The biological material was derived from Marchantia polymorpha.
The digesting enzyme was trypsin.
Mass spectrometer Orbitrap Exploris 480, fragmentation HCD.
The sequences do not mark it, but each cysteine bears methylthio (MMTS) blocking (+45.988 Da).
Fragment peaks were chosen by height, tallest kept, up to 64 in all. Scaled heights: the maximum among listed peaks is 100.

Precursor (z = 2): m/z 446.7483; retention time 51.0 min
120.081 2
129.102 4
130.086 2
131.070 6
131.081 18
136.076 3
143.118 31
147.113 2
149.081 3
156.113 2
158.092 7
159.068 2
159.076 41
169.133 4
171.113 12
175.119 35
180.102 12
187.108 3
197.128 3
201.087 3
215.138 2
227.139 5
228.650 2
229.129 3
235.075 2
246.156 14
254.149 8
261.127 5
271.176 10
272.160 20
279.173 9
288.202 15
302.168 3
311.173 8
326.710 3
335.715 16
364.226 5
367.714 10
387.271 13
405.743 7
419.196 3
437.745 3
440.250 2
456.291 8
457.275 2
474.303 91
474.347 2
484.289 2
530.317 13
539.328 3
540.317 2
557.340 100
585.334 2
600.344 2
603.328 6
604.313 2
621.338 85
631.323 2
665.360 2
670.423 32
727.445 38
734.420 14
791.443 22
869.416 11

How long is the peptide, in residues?
Its length is 8 residues.

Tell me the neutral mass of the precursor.
891.482 Da, where the mass equals 2 times (m/z − 1.00728).

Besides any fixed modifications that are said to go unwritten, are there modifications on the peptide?
Yes, it has oxidation on M4.

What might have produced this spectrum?
TGLM(ox)SVIR (99%)

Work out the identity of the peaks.
557.34: y5-CH4SO; 474.30: y4; 621.34: y5; 159.08: b2; 727.45: y7-CH4SO; 175.12: y1; 670.42: y6-CH4SO; 143.12: int GL-CO; 791.44: y7; 272.16: b3; 131.08: a2; 335.72: y6-CH4SO++; 288.20: y2; 734.42: y6; 387.27: y3; 171.11: int GL; 367.71: y6++; 271.18: y2-NH3; 279.17: y5-CH4SO++; 311.17: y5++; 456.29: y4-H2O; 254.15: b3-H2O; 158.09: y1-NH3; 603.33: y5-H2O; 261.13: int LM(ox); 437.75: precursor-H2O++; 187.11: int SV; 302.17: y5-H2O++; 419.20: b4; 604.31: y5-NH3; 228.65: y4-H2O++; 235.08: int M(ox)S; 457.28: y4-NH3

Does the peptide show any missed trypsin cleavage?
It has none.

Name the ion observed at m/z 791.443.
The peak at m/z 791.443 is assigned to y7, which represents the last 7 residues (GLMSVIR), charge 1+.

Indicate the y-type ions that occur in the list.
y1, y2, y3, y4, y5, y6 and y7.